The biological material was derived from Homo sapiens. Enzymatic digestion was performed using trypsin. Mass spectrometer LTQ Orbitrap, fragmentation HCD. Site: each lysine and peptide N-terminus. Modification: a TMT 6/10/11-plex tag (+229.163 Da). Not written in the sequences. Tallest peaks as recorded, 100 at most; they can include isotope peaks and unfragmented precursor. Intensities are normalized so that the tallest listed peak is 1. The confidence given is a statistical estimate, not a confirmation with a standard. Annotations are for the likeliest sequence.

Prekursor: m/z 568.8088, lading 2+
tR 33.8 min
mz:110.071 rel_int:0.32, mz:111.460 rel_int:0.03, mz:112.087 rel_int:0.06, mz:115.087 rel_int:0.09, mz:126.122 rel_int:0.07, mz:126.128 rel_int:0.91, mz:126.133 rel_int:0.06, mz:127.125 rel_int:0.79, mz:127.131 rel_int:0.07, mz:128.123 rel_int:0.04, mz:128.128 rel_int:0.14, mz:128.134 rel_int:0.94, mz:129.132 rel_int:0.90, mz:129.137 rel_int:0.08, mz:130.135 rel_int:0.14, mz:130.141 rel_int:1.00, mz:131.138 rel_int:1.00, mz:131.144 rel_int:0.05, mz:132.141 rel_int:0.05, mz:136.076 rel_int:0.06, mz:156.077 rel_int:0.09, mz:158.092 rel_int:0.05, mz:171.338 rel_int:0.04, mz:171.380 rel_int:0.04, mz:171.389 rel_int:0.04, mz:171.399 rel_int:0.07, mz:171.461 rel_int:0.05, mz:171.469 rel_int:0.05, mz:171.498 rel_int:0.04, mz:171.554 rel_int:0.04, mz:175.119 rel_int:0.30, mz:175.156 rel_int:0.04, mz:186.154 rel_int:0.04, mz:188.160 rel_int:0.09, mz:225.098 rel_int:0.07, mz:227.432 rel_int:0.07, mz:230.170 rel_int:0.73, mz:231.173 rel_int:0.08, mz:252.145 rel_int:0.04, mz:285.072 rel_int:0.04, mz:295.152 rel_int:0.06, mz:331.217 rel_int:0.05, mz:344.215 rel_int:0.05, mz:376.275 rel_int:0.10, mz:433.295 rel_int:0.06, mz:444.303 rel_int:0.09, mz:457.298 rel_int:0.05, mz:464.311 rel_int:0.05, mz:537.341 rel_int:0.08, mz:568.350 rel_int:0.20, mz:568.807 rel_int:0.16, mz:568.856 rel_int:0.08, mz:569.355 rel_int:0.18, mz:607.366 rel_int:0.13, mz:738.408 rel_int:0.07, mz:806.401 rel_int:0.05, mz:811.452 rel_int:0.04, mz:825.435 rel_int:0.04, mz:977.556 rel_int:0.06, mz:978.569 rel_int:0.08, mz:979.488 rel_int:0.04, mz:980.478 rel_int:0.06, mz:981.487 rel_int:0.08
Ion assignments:
175.119: y1
806.401: y6
331.217: b1
444.303: b2
607.366: b3
738.408: b4
825.435: b5
158.092: y1-17
295.152: y2-17
568.807: prec^2+
110.071: immonium H
112.087: immonium R-17
136.076: immonium Y
230.170: whole tag
126.122: reporter ion
126.128: reporter ion
126.133: reporter ion
127.125: reporter ion
127.131: reporter ion
128.123: reporter ion
128.128: reporter ion
128.134: reporter ion
129.132: reporter ion
129.137: reporter ion
130.135: reporter ion
130.141: reporter ion
131.138: reporter ion
131.144: reporter ion
132.141: reporter ion 13C
231.173: whole tag 13C
Matches: {"TLYMSHR": 0.98}
Theoretical neutral mass: 1135.6011 Da | Precursor mass error: +1.7 ppm | Bond coverage: 6 of 6 | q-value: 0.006 | From protein: Extended synaptotagmin-1 (ESYT1, Q9BSJ8) | Protein positions: 119-125 | Species: Homo sapiens | Residues whose order the peaks leave open: none